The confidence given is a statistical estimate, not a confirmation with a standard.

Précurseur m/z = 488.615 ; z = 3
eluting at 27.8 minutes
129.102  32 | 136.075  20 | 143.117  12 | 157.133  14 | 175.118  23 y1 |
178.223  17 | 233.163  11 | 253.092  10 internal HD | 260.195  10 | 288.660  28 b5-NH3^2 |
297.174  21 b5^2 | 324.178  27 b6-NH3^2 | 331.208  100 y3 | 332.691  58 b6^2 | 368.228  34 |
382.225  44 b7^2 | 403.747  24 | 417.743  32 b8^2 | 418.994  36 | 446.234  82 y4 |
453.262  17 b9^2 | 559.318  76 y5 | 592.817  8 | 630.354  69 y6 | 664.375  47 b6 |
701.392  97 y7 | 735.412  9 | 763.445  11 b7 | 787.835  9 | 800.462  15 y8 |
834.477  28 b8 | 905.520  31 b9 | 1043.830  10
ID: KIVHDAVAAIDGVR
Match confidence: very strong
Elemental formula: C64H110N20O19 | Share of listed intensity explained: 77% | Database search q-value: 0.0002 | From protein: R3H domain-containing protein (MSMEG_6941, A0R7J6) | Taxon: Mycolicibacterium smegmatis | Observed mass: 1462.823 Da | Stretches of unproven order: K1-D5, G12-V13

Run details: The sample comes from Mycolicibacterium smegmatis. Conditions of this sample: material: cells; genotype: CarD-FLAG; treatment: anhydrotetracycline induction; dose: 1 ng/mL anhydrotetracycline; time: exponential phase (6 h); medium: Middlebrook 7H9 with 0.2% glycerol and 0.05% Tween 80; extract: anti-FLAG immunoprecipitation eluate. The protease used was trypsin. Spectra were recorded on Orbitrap Fusion Lumos using HCD fragmentation.